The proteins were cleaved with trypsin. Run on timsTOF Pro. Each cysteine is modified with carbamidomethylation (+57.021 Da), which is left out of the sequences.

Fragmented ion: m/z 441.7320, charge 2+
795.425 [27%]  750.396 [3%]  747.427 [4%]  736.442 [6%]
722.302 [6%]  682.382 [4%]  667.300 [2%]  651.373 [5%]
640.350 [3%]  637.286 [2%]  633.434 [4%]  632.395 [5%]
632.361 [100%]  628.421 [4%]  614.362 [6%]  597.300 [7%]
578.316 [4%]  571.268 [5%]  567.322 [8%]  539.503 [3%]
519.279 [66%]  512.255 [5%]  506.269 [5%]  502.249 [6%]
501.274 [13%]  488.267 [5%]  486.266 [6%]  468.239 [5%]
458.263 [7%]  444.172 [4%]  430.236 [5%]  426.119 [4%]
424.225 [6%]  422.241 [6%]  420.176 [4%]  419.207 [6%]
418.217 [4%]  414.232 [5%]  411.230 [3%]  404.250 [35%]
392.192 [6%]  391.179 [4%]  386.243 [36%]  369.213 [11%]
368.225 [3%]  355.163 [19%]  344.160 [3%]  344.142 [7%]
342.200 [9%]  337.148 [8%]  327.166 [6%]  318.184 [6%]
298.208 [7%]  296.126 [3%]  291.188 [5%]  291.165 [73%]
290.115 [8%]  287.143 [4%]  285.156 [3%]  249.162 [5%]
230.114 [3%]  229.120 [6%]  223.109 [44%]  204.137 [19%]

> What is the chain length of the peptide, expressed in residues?
Residue count: 8.

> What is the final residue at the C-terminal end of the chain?
K (lysine).

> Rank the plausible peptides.
SYLDLSGK (0.99)

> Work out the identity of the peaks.
204.137 = y2 +GK, 291.165 = y3 +S, 404.250 = y4 +L, 519.279 = y5 +D, 632.361 = y6 +L, 795.425 = y7 +Y, 386.243 = y4-H2O, 501.274 = y5-H2O, 502.249 = y5-NH3, 223.109 = a2, 229.120 = internal LD, 342.200 = internal LDL

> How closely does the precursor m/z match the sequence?
The calculated value is m/z 441.7320, and the resulting error is 0.0 ppm.